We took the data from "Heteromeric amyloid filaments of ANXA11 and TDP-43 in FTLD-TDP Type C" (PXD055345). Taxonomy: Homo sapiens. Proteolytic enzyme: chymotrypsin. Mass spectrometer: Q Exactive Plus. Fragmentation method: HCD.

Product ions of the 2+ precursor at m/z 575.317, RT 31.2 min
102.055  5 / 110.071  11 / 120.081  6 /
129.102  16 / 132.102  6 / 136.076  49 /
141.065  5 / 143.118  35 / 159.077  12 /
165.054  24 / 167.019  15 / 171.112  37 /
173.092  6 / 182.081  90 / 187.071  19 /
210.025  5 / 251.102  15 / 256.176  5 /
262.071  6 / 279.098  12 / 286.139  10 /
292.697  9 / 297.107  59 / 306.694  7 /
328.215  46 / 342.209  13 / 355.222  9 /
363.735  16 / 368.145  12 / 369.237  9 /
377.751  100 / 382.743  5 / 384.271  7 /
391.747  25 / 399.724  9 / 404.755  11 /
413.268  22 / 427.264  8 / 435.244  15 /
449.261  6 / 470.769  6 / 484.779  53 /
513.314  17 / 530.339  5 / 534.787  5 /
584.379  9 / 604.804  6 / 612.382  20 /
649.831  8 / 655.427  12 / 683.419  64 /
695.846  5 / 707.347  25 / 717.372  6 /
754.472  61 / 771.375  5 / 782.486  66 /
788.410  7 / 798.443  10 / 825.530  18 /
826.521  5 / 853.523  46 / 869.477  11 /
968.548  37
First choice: RVKEVAVADY
Reliability: 99%
Monoisotopic mass: 1148.6190 Da
Share of listed intensity explained: 58%
Bond coverage: 8 of 9
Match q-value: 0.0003
Observed mass: 1148.619 Da
Peak assignments: [(102.055, "imm E"), (136.076, "imm Y"), (143.118, "int(VA-CO)"), (159.077, "int(AD-CO)"), (171.112, "int(VA)"), (182.081, "y1"), (187.071, "int(AD)"), (256.176, "b2"), (279.098, "y2-H2O"), (286.139, "int(VAD)"), (297.107, "y2"), (306.694, "b5^2"), (342.209, "b6^2"), (368.145, "y3"), (382.743, "b7-H2O^2"), (384.271, "b3"), (391.747, "b7^2"), (427.264, "b8^2"), (484.779, "b9^2"), (513.314, "b4"), (612.382, "b5"), (655.427, "a6"), (683.419, "b6"), (782.486, "b7"), (825.530, "a8"), (853.523, "b8"), (968.548, "b9")]